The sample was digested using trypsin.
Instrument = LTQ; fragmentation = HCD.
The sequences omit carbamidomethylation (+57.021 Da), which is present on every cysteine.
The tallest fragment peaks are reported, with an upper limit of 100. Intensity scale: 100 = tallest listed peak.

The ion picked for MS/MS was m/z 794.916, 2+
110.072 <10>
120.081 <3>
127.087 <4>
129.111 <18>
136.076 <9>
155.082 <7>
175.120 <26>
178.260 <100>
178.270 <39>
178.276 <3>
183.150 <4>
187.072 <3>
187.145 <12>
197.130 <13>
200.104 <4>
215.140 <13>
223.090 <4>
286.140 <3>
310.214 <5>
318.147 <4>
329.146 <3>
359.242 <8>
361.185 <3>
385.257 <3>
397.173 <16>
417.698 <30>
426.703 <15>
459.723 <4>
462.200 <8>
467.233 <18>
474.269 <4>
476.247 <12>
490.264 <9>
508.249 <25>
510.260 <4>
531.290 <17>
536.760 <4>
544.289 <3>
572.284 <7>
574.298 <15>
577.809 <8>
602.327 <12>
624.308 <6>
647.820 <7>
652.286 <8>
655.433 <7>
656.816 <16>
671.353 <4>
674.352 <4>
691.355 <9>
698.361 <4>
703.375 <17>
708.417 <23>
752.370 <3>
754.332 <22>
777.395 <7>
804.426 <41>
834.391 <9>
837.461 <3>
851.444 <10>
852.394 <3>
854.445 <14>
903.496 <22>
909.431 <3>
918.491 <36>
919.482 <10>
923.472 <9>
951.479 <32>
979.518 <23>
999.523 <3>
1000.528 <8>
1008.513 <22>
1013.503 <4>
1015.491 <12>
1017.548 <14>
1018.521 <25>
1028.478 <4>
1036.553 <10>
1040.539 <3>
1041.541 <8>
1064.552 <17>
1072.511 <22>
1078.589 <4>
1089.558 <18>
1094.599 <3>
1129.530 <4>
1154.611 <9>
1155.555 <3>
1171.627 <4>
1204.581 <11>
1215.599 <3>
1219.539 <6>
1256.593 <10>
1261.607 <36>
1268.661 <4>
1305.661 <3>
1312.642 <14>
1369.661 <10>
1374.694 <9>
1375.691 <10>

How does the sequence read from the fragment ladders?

Precursor at m/z 794.916 and 2+, hence neutral mass 1587.817 Da.

y ions read from the C-terminal end; the starting point is water plus a proton (19.018):
y1 175.120: +156.102 = R
y 531.290: +356.170 = a gap (residues unknown)
y 602.327: +71.037 = A
y 703.375: +101.048 = T
y 804.426: +101.051 = T
y 903.496: +99.070 = V
y 1018.521: +115.025 = D
y 1089.558: +71.037 = A
y 1204.581: +115.023 = D
y 1261.607: +57.026 = G
y 1374.694: +113.087 = L/I
Subtracting the last y ion from MH+: 214.13 = a gap consistent with L/I + T

Result: [214.13]LGDADVTTA[356.170]R, incomplete where a mass is shown. Each L may be isoleucine.

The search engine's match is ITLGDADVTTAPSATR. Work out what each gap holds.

IT weighs 214.132, for the gap of 214.13.
PSAT weighs 356.170, for the gap of 356.170.
The peptide's calculated mass is 1587.810 Da.

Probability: 0.99
Interpreted peaks: {"y_1": 175.120, "y_5": 531.290, "y_6": 602.327, "y_7": 703.375, "y_8": 804.426, "y_9": 903.496, "y_10": 1018.521, "y_11": 1089.558, "y_12": 1204.581, "y_13": 1261.607, "y_14": 1374.694, "b_2": 215.140, "b_2-H2O": 197.130, "b_3-H2O": 310.214, "b_11-H2O": 1040.539, "a_2": 187.145, "internal LGD": 286.140, "y_14 13C": 1375.691}
Probably mixed in: DRHGGEVTVLTM[Oxidation]GPPM[Oxidation]AEDALR, 3+, precursor 795.38. Ions: y_3 359.242, y_4 474.269, b_6 652.286, y_6 674.352, b_8 852.394, y_9 1015.491, b_10 1064.552, y_10 1072.511, b_12 1312.642, b_13 1369.661